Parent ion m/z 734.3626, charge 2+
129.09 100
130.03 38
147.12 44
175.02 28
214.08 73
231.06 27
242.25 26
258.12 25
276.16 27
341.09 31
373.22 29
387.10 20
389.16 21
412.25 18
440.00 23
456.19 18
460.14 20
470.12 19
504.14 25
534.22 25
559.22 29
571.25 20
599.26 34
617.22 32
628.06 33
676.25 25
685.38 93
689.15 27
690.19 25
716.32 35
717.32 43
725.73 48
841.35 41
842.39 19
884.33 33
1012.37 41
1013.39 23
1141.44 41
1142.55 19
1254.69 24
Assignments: 175.02: y1 +R | 276.16: y2 +T | 389.16: y3 +L | 460.14: y4 +A | 884.33: y8 | 1012.37: y9 +Q | 1141.44: y10 +E | 571.25: y10²⁺ | 1254.69: y11 +L | 628.06: y11²⁺ | 214.08: b2 +VN | 456.19: b4 +LE | 258.12: y2-H2O | 725.73: precursor-H2O²⁺ | 1013.39: y9 isotope | 1142.55: y10 isotope
Peptide call: VNLEQDGHDALTR
Estimated confidence: very likely
Lower-ranked matches: VNIEQDGHDALTR - long shot
I/L variants: identical fragment masses.
Mods: none
Mass error: -0.5 ppm
Intensity explained: 37%
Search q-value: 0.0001
Neutral mass: 1466.711 Da

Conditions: The sample was prepared from Xenopus laevis. The sample: material: egg extract; extract: biotinylated H3.3 N-terminal tail peptide pull-down, streptavidin beads. enzyme=trypsin. How were the spectra acquired? On Orbitrap Fusion, using HCD. Expect fragment mass errors of up to 0.5 m/z.